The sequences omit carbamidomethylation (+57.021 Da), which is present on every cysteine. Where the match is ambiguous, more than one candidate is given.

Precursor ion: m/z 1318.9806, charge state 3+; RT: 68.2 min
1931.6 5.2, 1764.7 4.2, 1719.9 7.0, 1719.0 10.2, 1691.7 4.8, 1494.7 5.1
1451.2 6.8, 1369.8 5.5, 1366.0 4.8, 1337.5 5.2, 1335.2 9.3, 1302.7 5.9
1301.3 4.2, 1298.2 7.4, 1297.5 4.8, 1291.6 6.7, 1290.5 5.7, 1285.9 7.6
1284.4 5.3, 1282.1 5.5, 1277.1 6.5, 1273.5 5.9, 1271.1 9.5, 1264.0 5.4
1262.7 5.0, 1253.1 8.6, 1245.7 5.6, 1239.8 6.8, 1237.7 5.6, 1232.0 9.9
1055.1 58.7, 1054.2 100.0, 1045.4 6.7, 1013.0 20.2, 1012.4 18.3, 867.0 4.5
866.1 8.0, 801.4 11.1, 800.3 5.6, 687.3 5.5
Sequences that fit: {"GPYSNPYSTSYSGPYPAAAPPVPASNYPTISRPLVCR": "possible"}
Ion assignments: 800.3 -> y6, 866.1 -> b8, 867.0 -> b8 isotope, 1013.0 -> y18^2, 1054.2 -> b10, 1055.1 -> b10 isotope, 1232.0 -> b25-18^2 or b25-17^2, 1451.2 -> y27^2, 1494.7 -> y28^2, 1719.0 -> y32^2, 1931.6 -> b19

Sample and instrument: The protein sample was treated with trypsin for digestion. Fragment ions were generated by CID. The fragment scans are low resolution (about ±0.5 m/z).